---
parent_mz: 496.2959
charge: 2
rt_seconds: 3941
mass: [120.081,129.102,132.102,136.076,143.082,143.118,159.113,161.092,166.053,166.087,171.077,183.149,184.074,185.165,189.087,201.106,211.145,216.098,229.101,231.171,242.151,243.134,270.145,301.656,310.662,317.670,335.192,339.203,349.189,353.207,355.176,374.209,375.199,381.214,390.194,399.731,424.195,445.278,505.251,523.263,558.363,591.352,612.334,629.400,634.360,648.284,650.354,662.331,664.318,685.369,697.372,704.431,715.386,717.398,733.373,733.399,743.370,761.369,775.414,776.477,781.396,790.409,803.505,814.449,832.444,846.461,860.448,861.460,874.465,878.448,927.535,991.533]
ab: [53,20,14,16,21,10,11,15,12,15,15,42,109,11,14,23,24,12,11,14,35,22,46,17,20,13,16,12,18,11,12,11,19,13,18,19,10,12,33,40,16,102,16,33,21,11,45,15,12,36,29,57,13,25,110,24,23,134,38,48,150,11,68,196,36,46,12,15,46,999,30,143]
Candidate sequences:
* STVLPLYAK (confidence 90%)
Modified residues: none | Monoisotopic mass: 990.5750 Da | Backbone bonds with an ion: 4 of 8 | Order taken from the database: S1-T2, P5-L6, Y7-K9
Peak annotations:
381.214: y3
591.352: y5
704.431: y6
803.505: y7
189.087: b2
129.102: y1-18
171.077: b2-18
270.145: b3-18
161.092: a2
136.076: imm. Y

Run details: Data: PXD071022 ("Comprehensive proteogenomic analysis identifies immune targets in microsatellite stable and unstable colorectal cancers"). The sample was taken from Homo sapiens. Sample conditions: material: primary tumor tissue (colon); clinical group: gastrointestinal stromal tumor; extract: HLA class I peptides (W6/32 immunoprecipitation). Take into account that no protease digestion was applied to these peptides. Data acquired on Orbitrap Ascend.